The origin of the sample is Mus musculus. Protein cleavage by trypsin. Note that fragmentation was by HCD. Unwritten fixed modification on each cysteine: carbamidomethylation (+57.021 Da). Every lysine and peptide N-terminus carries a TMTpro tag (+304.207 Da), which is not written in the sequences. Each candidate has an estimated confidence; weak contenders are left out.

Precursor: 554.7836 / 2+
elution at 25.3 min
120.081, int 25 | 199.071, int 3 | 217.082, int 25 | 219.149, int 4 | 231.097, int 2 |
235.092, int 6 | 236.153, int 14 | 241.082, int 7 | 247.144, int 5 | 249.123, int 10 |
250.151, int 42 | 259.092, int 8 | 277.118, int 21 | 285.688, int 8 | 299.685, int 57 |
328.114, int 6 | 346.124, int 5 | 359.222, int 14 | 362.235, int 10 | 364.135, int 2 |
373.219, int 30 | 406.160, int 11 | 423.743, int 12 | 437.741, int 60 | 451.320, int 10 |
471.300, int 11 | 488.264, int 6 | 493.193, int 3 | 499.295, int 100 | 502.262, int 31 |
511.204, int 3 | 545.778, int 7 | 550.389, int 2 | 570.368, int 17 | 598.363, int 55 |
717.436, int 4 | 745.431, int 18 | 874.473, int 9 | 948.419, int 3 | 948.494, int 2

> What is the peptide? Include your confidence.
GHVFEES (confidence 99%)

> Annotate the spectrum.
499.295 [b2] | 437.741 [b5^2] | 598.363 [b3] | 502.262 [b6^2] | 373.219 [b4^2] | 120.081 [F immonium] | 217.082 [y2-H2O] | 277.118 [int. FE] | 745.431 [b4] | 570.368 [a3] | 471.300 [a2] | 406.160 [int. FEE] | 249.123 [int. FE-CO] | 362.235 [b1] | 874.473 [b5] | 259.092 [int. EE] | 241.082 [int. EE-H2O] | 545.778 [p-H2O^2] | 235.092 [y2] | 346.124 [y3-H2O] | 247.144 [int. VF] | 717.436 [a4] | 219.149 [int. VF-CO] | 511.204 [y4] | 493.193 [y4-H2O] | 364.135 [y3] | 231.097 [int. EE-CO]

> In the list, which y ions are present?
y2, y3 and y4.

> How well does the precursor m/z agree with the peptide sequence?
The deviation from the calculated m/z of 554.7833 is +0.5 ppm.

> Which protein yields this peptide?
Elongation factor 2 (Eef2, P58252), residues 768 to 774.